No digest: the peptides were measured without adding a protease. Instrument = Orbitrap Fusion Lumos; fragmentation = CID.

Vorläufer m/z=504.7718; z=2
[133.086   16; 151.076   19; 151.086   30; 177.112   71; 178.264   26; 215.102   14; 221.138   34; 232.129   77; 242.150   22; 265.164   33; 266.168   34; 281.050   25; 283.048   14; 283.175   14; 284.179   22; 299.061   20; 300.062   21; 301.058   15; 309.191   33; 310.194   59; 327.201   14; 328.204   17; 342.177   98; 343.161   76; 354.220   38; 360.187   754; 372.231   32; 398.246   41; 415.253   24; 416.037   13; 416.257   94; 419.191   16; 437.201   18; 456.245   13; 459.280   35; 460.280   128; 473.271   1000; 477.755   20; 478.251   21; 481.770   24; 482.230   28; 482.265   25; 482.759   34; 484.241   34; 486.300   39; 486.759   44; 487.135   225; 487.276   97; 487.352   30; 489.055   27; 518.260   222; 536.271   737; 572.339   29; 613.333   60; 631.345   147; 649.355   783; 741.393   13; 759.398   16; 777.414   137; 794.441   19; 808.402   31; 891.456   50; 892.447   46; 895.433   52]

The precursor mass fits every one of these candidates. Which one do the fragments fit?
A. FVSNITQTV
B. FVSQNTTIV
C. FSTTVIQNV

Pick C, FSTTVIQNV. b and y ions matched in the spectrum: 1 for A, 1 for B and 9 for C.

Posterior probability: 0.99
Peaks accounted for:
215.102 y2-NH3
232.129 y2
242.150 internal-IQ
342.177 y3-H2O
343.161 y3-NH3
360.187 y3
415.253 internal-TTVI
419.191 b4-H2O
437.201 b4
456.245 y4-NH3
473.271 y4
518.260 b5-H2O
536.271 b5
572.339 y5
631.345 b6-H2O
649.355 b6
759.398 b7-H2O
777.414 b7
891.456 b8